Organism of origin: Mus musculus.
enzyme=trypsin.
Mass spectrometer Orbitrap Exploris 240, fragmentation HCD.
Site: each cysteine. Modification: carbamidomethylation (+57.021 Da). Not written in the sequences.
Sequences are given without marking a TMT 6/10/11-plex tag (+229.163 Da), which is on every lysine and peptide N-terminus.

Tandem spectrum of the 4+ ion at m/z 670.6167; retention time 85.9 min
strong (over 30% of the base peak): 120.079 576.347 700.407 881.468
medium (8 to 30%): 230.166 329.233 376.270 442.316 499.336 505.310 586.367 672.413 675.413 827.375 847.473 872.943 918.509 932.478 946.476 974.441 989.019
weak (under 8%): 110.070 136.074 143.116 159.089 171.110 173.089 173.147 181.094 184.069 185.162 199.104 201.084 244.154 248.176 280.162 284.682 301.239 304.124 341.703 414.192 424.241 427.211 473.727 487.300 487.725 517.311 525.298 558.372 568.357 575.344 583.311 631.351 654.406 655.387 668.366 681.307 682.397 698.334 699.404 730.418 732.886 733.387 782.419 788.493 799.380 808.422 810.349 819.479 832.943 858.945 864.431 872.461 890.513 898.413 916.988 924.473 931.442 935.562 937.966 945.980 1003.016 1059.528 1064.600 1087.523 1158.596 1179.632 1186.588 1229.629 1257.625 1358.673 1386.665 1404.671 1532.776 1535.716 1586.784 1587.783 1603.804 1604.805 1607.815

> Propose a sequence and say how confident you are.
VIGSNFAPTVERDEFLVAEK
Assignment confidence: high
Could also be: n/a

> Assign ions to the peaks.
  120.079 F immonium
  143.116 int IG-CO
  171.110 int IG
  173.089 int AE-CO
  181.094 int PT-H2O
  199.104 int PT
  201.084 int AE
  230.166 tag ion
  244.154 y_2-H2O(2+)
  280.162 y_3-NH3(2+)
  301.239 a_1
  329.233 b_1
  376.270 y_1
  427.211 int PTVE
  442.316 b_2
  487.300 y_2-H2O
  499.336 b_3
  505.310 y_2
  558.372 a_4
  568.357 b_4-H2O
  576.347 y_3
  583.311 int PTVER
  586.367 b_4
  668.366 y_9(2+)
  672.413 a_5
  675.413 y_4
  682.397 b_5-H2O
  698.334 int PTVERD
  700.407 b_5
  732.886 y_10(2+)
  733.387 y_10(2+) M+1
  782.419 y_11(2+)
  788.493 y_5
  808.422 b_13(2+)
  819.479 a_6
  832.943 y_12(2+)
  847.473 b_6
  864.431 b_14-NH3(2+)
  872.461 y_13-H2O(2+)
  872.943 b_14(2+)
  881.468 y_13(2+)
  890.513 a_7
  916.988 y_14(2+)
  918.509 b_7
  935.562 y_6
  937.966 b_15-NH3(2+)
  946.476 b_15(2+)
  1003.016 b_16(2+)
  1064.600 y_7
  1179.632 y_8

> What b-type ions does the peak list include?
b1, b2, b3, b4, b5, b6, b7, b13, b14, b15 and b16.